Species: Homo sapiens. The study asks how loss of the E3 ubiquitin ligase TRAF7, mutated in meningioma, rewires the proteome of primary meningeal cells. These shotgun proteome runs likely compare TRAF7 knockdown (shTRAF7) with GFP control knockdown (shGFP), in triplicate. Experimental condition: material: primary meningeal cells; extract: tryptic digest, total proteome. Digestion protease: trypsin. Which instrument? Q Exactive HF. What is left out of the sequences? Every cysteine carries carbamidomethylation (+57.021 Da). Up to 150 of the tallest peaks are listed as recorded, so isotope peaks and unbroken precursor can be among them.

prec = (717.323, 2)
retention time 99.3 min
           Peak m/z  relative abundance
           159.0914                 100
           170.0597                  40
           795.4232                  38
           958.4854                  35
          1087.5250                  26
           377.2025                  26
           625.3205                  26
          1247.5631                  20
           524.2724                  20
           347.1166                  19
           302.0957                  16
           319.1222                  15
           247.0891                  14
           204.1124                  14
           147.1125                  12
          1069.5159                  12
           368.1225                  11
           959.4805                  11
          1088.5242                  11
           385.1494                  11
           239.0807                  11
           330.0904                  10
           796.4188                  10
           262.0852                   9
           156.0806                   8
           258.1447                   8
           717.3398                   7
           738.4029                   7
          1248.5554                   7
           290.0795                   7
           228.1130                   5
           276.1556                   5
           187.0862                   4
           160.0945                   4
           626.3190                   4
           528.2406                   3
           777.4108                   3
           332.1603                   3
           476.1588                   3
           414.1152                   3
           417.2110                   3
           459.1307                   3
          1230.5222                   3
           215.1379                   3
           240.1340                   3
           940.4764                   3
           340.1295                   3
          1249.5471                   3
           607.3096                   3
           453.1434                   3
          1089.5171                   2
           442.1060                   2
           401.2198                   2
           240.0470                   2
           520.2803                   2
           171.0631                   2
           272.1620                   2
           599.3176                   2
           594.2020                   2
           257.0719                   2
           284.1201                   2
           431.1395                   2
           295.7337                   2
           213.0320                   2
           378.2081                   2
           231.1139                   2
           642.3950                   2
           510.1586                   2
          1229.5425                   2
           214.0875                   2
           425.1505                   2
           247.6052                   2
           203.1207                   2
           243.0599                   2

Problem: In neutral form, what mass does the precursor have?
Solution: 1432.631 Da, which is the difference m/z − 1.00728 multiplied by 2.

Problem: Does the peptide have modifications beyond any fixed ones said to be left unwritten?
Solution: No modification to report.

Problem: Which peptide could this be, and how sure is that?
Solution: WCEYGLTFTEK (99%)

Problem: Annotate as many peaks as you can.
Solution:
m/z 147.1125: y1
m/z 159.0914: imm W
m/z 160.0945: imm W+i
m/z 215.1379: int LT
m/z 258.1447: y2-H2O
m/z 262.0852: int CE-CO
m/z 272.1620: int GLT
m/z 276.1556: y2
m/z 290.0795: int CE
m/z 319.1222: a2
m/z 347.1166: b2
m/z 377.2025: y3
m/z 378.2081: y3+i
m/z 453.1434: int CEY
m/z 476.1588: b3
m/z 524.2724: y4
m/z 607.3096: y5-H2O
m/z 625.3205: y5
m/z 626.3190: y5+i
m/z 738.4029: y6
m/z 777.4108: y7-H2O
m/z 795.4232: y7
m/z 940.4764: y8-H2O
m/z 958.4854: y8
m/z 959.4805: y8+i
m/z 1069.5159: y9-H2O
m/z 1087.5250: y9
m/z 1088.5242: y9+i
m/z 1229.5425: y10-H2O
m/z 1230.5222: y10-NH3
m/z 1247.5631: y10

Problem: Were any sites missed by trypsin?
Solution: It has none.